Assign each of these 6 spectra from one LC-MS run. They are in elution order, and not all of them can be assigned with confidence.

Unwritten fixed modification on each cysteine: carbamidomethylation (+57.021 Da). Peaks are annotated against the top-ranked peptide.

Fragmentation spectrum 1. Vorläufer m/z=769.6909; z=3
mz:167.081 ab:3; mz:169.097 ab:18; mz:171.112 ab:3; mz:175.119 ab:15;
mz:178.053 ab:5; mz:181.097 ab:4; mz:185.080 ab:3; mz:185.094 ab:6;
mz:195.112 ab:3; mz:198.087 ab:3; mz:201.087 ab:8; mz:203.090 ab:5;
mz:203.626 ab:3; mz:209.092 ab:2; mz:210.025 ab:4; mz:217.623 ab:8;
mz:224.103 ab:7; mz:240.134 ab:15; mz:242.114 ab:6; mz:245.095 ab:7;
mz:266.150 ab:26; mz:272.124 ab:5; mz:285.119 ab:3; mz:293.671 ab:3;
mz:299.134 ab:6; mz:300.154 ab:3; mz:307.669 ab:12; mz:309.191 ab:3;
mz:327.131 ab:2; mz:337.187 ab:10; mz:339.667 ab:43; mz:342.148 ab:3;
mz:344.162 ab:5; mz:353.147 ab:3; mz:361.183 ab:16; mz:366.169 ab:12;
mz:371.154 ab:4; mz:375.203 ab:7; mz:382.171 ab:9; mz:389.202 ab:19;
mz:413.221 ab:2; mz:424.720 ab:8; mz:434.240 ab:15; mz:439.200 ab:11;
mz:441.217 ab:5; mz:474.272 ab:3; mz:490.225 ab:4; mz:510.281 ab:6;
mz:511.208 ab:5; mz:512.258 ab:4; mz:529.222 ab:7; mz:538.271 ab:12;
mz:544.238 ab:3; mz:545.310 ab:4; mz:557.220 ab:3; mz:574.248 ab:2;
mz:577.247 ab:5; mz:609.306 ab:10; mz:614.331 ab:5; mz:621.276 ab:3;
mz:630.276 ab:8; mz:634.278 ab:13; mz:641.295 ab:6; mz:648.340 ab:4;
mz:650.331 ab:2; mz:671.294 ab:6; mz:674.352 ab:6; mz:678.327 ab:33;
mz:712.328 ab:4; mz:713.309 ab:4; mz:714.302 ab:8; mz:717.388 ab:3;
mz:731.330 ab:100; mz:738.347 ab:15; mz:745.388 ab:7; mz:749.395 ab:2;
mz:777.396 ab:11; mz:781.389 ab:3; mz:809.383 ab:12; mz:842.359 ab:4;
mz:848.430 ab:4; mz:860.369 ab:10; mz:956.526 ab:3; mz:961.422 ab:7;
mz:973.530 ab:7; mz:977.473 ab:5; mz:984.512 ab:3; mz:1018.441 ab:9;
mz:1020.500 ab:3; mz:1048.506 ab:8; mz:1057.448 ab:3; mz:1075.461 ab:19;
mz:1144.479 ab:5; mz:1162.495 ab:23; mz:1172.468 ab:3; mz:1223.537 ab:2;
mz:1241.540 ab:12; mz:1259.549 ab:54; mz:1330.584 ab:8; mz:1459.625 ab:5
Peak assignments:
y1 +R: 175.119
y3 +GE: 361.183
y3^2+: 181.097
y4 +E: 490.225
y6 +GS: 634.278
y7 +P: 731.330
y7^2+: 366.169
y8 +E: 860.369
y9 +T: 961.422
y10 +G: 1018.441
y11 +G: 1075.461
y12 +S: 1162.495
y13 +P: 1259.549
y13^2+: 630.276
y14 +A: 1330.584
y15 +E: 1459.625
b2 +PA: 169.097
b3 +A: 240.134
b4 +P: 337.187
b5 +P: 434.240
b7 +PM(ox): 678.327
b8 +V: 777.396
b9 +A: 848.430
b10 +E: 977.473
b11 +A: 1048.506
y7-17: 714.302
y8-18: 842.359
y11-18: 1057.448
y12-18: 1144.479
y13-18: 1241.540
y13-18^2+: 621.276
b7-64: 614.331
b11-64: 984.512
a4: 309.191
a7: 650.331
a8: 749.395
int(VA): 171.112
int(PP): 195.112
int(AE): 201.087
int(PSG-18): 224.103
int(PSG): 242.114
int(PM(ox)): 245.095
int(APP): 266.150
int(AEA): 272.124
int(PSGG): 299.134
int(VAE): 300.154
int(PPM(ox)): 342.148
int(PM(ox)V): 344.162
int(EPGS): 371.154
int(PPPM(ox)): 439.200
int(PPM(ox)V): 441.217
int(PSGGTE): 529.222
int(PPPM(ox)V): 538.271
int(PGSEGE): 557.220
int(PPPM(ox)VA): 609.306
int(PPM(ox)VAE): 641.295
Call: PAAPPPM(ox)VAEAPSGGTEPGSEGER (prob. 85%); PAAPPP(ox)MVAEAPSGGTEPGSEGER (prob. 10%)
Precursor mass error: +1.0 ppm
Share of listed intensity explained: 70%
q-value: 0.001
From protein: Y-box-binding protein 2 (Ybx2, Q9Z2C8)
Observed mass: 2306.051 Da

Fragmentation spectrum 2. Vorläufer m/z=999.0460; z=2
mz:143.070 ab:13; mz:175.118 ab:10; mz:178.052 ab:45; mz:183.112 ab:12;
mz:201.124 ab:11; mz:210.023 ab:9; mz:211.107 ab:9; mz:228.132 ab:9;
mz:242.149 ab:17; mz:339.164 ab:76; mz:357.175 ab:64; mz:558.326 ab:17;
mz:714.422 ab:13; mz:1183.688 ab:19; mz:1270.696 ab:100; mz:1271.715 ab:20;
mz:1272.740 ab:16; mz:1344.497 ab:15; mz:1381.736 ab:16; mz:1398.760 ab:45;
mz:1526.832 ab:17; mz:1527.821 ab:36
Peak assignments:
y6: 558.326
y7 +R: 714.422
y12: 1183.688
y13 +S: 1270.696
y14 +Q: 1398.760
y15 +Q: 1526.832
b3 +Q(deam)VQ: 357.175
y14-17: 1381.736
b2-18: 211.107
b3-18: 339.164
a2: 201.124
int(VQ): 228.132
int(QL): 242.149
Call: Q(deam)VQLQQSGAELVRPGASVK isolated at M+1 (prob. 70%); QVQ(deam)LQQSGAELVRPGASVK isolated at M+1 (prob. 15%)
Observed mass: 1996.077 Da (M+1 peak)

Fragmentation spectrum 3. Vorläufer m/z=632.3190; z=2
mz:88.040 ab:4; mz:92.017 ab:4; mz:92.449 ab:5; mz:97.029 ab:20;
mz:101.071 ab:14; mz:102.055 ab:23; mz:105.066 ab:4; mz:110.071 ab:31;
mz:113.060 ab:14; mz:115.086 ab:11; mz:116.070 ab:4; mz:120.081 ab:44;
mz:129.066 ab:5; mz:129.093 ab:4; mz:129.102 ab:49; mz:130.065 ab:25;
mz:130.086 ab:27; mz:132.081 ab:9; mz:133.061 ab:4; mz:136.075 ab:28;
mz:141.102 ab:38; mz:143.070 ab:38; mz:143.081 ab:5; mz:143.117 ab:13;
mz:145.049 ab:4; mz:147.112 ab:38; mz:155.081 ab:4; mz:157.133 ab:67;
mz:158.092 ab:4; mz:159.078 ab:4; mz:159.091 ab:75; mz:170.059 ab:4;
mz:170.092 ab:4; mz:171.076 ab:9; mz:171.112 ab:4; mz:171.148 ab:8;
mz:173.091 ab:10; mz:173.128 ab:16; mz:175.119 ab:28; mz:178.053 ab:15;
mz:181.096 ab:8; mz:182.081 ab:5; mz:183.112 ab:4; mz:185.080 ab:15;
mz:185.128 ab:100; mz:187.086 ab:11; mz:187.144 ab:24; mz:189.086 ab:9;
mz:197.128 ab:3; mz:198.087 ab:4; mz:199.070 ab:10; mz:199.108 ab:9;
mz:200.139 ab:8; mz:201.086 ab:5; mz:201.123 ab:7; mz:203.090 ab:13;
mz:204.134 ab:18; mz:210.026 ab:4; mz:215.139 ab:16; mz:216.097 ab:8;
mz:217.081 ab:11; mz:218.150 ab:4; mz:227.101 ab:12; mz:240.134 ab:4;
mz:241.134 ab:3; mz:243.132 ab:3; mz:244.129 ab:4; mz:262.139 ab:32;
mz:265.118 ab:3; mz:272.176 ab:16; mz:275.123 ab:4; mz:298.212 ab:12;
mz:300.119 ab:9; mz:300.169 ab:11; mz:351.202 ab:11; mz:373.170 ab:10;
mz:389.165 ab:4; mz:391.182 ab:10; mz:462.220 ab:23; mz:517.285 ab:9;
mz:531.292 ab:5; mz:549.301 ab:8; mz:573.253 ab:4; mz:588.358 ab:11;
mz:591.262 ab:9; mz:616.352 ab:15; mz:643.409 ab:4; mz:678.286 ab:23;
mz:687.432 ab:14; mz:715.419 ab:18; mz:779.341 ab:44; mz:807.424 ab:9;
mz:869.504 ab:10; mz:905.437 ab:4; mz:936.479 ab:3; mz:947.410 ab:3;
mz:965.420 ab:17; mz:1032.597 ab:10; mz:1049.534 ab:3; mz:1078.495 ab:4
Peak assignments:
y1 +K: 147.112
y2 +D: 262.139
y3 +E: 391.182
y4 +A: 462.220
y5 +E: 591.262
y6 +S: 678.286
y7 +T: 779.341
y8 +W: 965.420
y9 +L: 1078.495
b2 +IA: 185.128
b3 +L: 298.212
y1-18: 129.102
y1-17: 130.086
y2-18: 244.129
y3-18: 373.170
y5-18: 573.253
y8-18: 947.410
a2: 157.133
int(TSEA): 389.165
immonium D: 88.040
immonium E: 102.055
immonium W: 159.091
Call: IALWTSEAEDK isolated at M+1 (prob. 99%)
Share of listed intensity explained: 41%
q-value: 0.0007
From protein: Eukaryotic translation initiation factor 4E type 1B (Eif4e1b, Q3UTA9)
Observed mass: 1262.623 Da (M+1 peak)

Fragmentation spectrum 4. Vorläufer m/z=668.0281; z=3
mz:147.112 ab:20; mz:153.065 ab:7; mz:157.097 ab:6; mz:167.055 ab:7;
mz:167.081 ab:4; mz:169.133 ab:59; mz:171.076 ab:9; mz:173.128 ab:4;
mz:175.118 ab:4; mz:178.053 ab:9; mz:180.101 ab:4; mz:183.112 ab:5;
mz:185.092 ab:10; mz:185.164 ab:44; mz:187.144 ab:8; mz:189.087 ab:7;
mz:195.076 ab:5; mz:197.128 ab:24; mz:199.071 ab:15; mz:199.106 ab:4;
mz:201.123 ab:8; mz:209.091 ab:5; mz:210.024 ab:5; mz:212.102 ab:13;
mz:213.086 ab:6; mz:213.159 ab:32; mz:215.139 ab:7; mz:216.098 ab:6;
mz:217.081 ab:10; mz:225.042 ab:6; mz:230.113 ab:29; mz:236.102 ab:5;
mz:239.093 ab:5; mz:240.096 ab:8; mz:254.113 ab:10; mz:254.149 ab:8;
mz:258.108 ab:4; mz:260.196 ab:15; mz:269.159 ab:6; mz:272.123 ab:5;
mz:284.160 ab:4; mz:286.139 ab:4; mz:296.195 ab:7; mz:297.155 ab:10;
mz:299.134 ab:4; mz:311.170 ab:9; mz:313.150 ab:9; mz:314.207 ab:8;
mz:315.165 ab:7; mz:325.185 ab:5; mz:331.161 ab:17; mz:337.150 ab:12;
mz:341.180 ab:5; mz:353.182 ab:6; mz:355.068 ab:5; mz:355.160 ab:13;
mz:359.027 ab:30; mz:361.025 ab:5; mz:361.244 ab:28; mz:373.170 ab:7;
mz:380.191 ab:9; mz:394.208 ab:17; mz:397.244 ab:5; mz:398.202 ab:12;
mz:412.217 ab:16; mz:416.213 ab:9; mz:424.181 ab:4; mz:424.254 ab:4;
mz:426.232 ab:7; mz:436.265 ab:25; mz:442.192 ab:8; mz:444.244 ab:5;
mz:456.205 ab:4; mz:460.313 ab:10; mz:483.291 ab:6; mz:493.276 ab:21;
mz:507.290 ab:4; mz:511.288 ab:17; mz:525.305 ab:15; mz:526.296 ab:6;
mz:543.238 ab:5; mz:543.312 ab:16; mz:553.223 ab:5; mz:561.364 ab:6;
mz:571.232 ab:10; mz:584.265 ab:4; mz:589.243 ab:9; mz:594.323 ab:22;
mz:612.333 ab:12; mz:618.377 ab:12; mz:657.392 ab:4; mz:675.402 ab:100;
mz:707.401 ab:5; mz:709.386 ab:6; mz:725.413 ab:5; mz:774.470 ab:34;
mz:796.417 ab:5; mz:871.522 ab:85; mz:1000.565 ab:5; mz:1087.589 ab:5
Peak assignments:
y1 +K: 147.112
y2 +I: 260.196
y3 +T: 361.244
y4 +V: 460.313
y5 +T: 561.364
y6 +G: 618.377
y7 +G: 675.402
y8 +V: 774.470
y9 +P: 871.522
y9^2+: 436.265
y10 +E: 1000.565
y11 +S: 1087.589
y7-18: 657.392
int(GGT): 216.098
int(PVG): 254.149
int(VTI-18): 296.195
int(PVGG): 311.170
int(TQT-18): 313.150
int(VTI): 314.207
int(VGGT): 315.165
int(TQT): 331.161
int(QTPA): 398.202
int(PVGGT): 412.217
int(PVGGTV): 511.288
Call: VMTQTPASVSEPVGGTVTIK (prob. 90%)
Precursor mass error: +8.6 ppm
Share of listed intensity explained: 39%
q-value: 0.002
Observed mass: 2001.062 Da
Peptide ends: one end was not made by the enzyme

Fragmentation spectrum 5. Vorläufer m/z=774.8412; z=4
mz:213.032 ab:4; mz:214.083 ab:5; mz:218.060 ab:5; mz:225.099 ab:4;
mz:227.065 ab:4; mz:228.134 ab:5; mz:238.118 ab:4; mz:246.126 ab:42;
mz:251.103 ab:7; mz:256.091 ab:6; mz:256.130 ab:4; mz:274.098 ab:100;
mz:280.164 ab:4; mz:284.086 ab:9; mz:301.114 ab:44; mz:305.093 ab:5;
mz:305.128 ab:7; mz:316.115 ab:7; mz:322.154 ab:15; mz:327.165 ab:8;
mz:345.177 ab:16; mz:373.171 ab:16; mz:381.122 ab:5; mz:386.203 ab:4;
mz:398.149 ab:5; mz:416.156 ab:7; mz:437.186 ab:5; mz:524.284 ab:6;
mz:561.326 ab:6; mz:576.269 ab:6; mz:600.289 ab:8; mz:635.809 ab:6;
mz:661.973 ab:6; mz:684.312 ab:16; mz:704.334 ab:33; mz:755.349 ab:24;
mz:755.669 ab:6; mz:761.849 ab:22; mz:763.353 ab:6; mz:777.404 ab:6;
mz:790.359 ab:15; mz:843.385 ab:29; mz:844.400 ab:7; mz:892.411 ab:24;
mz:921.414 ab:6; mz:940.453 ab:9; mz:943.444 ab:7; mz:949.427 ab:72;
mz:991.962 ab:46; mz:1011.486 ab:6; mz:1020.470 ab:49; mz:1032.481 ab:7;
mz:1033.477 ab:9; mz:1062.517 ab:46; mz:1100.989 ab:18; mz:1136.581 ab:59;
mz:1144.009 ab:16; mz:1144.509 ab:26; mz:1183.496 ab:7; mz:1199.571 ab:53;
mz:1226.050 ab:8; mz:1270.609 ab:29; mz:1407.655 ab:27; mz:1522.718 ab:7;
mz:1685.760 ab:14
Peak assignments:
y4: 524.284
y5 +C: 684.312
y6 +A: 755.349
y7 +H: 892.411
y8 +G: 949.427
y9 +L: 1062.517
y10 +H: 1199.571
y10^2+: 600.289
y11 +A: 1270.609
y11^2+: 635.809
y12 +H: 1407.655
y12^2+: 704.334
y13 +D: 1522.718
y13^2+: 761.849
y14 +Y: 1685.760
y14^2+: 843.385
y16^2+ +TV: 943.444
y17^2+ +P: 991.962
y18^2+ +G: 1020.470
y20^2+ +SC: 1144.009
b3 +SDA: 274.098
b4 +V: 373.171
y18-18^2+: 1011.486
b3-18: 256.091
a4: 345.177
int(CG): 218.060
int(GPT-18): 238.118
int(YS): 251.103
int(GPT): 256.130
int(SCG): 305.093
int(YDH): 416.156
int(PTVYD): 576.269
y20^2+ 13C: 1144.509
Call: SDAVSWYSCGPTVYDHAHLGHACSYVR isolated at M+1 (prob. 99%)
Share of listed intensity explained: 68%
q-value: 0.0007
From protein: Probable cysteine--tRNA ligase, mitochondrial (Cars2, Q8BYM8)
Observed mass: 3095.336 Da (M+1 peak)

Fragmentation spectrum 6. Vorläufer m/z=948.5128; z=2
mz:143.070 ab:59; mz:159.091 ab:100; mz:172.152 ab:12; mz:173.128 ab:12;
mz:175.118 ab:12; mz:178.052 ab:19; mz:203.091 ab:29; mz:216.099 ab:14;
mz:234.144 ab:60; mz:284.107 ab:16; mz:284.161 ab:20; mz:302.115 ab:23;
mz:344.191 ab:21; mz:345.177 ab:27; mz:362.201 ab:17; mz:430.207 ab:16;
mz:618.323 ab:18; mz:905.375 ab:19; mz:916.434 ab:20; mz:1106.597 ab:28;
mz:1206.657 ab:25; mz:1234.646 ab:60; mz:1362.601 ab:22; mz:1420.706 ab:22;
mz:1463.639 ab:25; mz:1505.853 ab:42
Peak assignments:
y2 +SK: 234.144
y3 +Q: 362.201
b4: 430.207
b11: 1106.597
b12 +Q: 1234.646
b13 +W: 1420.706
y3-18: 344.191
y3-17: 345.177
a12: 1206.657
int(QS): 216.099
immonium W: 159.091
Call: GSERPPIGIAQQWIQSK isolated at M+1 (prob. 90%)
Share of listed intensity explained: 53%
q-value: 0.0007
From protein: Receptor-interacting serine/threonine-protein kinase 2 (Ripk2, P58801)
Observed mass: 1895.011 Da (M+1 peak)

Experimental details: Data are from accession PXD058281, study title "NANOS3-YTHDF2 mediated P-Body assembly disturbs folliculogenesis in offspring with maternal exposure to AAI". This one is from Mus musculus. Sample conditions: extract: DDX6 immunoprecipitation. Peptides were generated by digestion with trypsin. Acquisition: HCD on Q Exactive HF.